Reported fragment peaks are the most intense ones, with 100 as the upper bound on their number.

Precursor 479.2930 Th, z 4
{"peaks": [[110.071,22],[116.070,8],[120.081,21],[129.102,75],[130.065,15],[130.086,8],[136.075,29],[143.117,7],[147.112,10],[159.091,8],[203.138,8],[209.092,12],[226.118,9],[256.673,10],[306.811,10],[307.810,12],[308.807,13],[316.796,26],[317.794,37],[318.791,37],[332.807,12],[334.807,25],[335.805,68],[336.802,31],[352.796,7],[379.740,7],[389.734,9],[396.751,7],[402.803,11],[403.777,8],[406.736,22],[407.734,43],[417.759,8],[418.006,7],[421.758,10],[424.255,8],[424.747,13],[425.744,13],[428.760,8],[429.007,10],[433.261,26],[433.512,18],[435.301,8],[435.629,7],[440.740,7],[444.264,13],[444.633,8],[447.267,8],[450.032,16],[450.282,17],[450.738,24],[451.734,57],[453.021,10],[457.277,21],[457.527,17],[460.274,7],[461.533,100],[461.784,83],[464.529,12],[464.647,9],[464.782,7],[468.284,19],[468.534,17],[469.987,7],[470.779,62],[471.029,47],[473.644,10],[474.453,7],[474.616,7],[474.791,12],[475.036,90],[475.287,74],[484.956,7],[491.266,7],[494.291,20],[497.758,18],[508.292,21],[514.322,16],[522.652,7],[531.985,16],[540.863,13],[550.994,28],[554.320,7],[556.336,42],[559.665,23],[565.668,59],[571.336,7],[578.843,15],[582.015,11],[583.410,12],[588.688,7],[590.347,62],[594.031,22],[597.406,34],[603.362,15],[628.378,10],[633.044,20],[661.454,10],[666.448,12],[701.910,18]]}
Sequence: KARRFVEQVARRLTLA, probability 90%
Mods: none; Elemental formula: C84H148N30O21; Monoisotopic mass: 1913.1435 Da; Precursor error: -0.3 ppm; Bonds covered: 7 of 15; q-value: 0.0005; From protein: Collagen alpha-2(VI) chain (COL6A2, P12110); Measured neutral mass: 1913.143 Da; Order taken from the database: A2-R4, V9-T14, L15-A16
Interpreted peaks: 475.036: parent-NH3++++ | 475.287: parent-NH3++++ isotope | 508.292: b8++ | 120.081: Imm-F | 701.910: y12++ | 514.322: y9++ | 578.843: y10++ | 444.264: b7++ | 474.791: parent-H2O++++ | 256.673: b4++ | 628.378: y11++ | 447.267: y15++++ | 203.138: y2 | 379.740: b6++ | 571.336: b14+++

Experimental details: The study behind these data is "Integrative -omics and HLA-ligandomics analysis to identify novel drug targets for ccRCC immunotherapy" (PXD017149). Sample source (organism): Homo sapiens. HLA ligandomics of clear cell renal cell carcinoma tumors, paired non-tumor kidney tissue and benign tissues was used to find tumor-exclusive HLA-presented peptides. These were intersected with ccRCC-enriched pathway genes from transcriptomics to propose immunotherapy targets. The peptides were measured without protease digestion. For these measurements the instrument was LTQ Orbitrap and fragmentation was done by HCD.